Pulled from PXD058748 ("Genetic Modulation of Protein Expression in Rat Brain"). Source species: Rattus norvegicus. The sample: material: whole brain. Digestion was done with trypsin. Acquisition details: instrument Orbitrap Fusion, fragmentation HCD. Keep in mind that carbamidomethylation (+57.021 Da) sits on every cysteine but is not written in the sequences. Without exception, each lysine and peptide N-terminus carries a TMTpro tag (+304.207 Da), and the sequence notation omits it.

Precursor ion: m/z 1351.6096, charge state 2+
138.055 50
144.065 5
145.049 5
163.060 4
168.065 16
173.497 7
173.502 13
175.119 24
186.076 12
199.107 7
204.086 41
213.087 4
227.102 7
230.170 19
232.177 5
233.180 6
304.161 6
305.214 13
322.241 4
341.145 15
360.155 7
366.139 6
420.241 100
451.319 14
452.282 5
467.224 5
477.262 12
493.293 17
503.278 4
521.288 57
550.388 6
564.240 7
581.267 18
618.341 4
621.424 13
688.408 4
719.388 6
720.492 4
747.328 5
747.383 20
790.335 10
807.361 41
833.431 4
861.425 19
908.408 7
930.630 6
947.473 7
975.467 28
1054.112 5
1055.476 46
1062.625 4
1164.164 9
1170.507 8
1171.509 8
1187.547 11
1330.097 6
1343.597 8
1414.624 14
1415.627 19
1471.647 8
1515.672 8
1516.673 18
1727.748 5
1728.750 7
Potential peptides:
1. DTPENNPDTPFDFTPENYER | 0.99
PTMs: only the fixed ones
Formula: C112[13C]7H169N27[15N]2O43
Calculated mass: 2701.2105 Da
Backbone bonds with an ion: 16 of 19
Species: Rattus norvegicus
Stretches of unproven order: P7-D8, P10-F11, P15-E16
What each peak is:
m/z 175.119: y1 +R
m/z 304.161: y2 +E
m/z 467.224: y3 +Y
m/z 581.267: y4 +N
m/z 807.361: y6 +PE
m/z 908.408: y7 +T
m/z 1055.476: y8 +F
m/z 1170.507: y9 +D
m/z 1414.624: y11 +PF
m/z 1515.672: y12 +T
m/z 1727.748: y14 +PD
m/z 420.241: b1 +D
m/z 521.288: b2 +T
m/z 618.341: b3 +P
m/z 747.383: b4 +E
m/z 861.425: b5 +N
m/z 975.467: b6 +N
m/z 1187.547: b8 +PD
m/z 564.240: y4-NH3
m/z 790.335: y6-NH3
m/z 503.278: b2-H2O
m/z 493.293: a2
m/z 719.388: a4
m/z 833.431: a5
m/z 947.473: a6
m/z 199.107: int. TP
m/z 213.087: int. PD
m/z 227.102: int. PE
m/z 341.145: int. PEN
m/z 360.155: int. PFD
m/z 305.214: tag ion
m/z 1171.509: y9 isotope
m/z 1415.627: y11 isotope
m/z 1728.750: y14 isotope